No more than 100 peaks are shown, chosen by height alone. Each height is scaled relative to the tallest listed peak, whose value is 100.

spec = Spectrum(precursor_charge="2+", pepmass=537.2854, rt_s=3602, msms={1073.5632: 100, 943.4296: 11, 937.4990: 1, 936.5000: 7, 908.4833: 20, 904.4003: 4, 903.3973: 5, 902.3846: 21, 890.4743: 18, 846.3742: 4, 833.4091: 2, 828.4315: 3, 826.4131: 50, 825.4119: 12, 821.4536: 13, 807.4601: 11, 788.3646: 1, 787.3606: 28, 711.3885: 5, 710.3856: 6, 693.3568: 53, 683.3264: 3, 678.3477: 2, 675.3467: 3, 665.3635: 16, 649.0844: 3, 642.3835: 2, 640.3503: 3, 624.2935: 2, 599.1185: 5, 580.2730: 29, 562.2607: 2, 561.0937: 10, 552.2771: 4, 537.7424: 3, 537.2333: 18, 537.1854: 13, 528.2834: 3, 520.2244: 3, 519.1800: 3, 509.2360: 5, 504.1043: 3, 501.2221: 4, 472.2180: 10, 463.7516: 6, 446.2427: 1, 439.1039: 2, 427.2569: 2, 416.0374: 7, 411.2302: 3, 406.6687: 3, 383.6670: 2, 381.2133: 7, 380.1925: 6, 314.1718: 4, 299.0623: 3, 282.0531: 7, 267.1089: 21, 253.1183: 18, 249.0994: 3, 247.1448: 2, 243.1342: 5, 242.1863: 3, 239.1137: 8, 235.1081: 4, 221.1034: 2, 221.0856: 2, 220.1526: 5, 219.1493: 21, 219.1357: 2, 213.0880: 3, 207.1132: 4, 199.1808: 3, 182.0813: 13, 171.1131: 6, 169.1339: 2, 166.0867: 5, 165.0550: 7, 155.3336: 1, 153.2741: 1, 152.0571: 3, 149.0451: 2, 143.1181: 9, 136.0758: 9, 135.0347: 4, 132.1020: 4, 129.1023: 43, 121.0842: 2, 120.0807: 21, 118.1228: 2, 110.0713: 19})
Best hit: HEIEALKSF, secure, 99%
PTMs: none
Precursor error: +0.9 ppm
Matched intensity: 49%
Bond coverage: 8 of 8
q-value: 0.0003
Protein match: Nardilysin (NRDC, O43847)
Species: Homo sapiens
Peak labels:
* 110.0713 = imm. H
* 120.0807 = imm. F
* 121.0842 = imm. F+i
* 166.0867 = y1
* 235.1081 = y2-H2O
* 239.1137 = a2
* 249.0994 = b2-H2O
* 253.1183 = y2
* 267.1089 = b2
* 314.1718 = internal IEA
* 380.1925 = b3
* 381.2133 = y3
* 411.2302 = b7²⁺
* 427.2569 = internal IEAL
* 509.2360 = b4
* 528.2834 = prec-H2O²⁺
* 552.2771 = a5
* 562.2607 = b5-H2O
* 580.2730 = b5
* 665.3635 = a6
* 675.3467 = b6-H2O
* 693.3568 = b6
* 807.4601 = y7
* 821.4536 = b7
* 890.4743 = b8-H2O
* 908.4833 = b8
* 936.5000 = y8
* 937.4990 = y8+i
* 1073.5632 = prec

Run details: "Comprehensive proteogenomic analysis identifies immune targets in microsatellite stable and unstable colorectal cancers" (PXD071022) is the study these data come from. The biological source of the sample is Homo sapiens. Recorded for this sample: material: primary tumor tissue (rectum); clinical group: rectum adenocarcinoma; extract: HLA class I peptides (W6/32 immunoprecipitation). Which protease was used? None; the peptides were measured undigested. Acquisition was done on Orbitrap Ascend.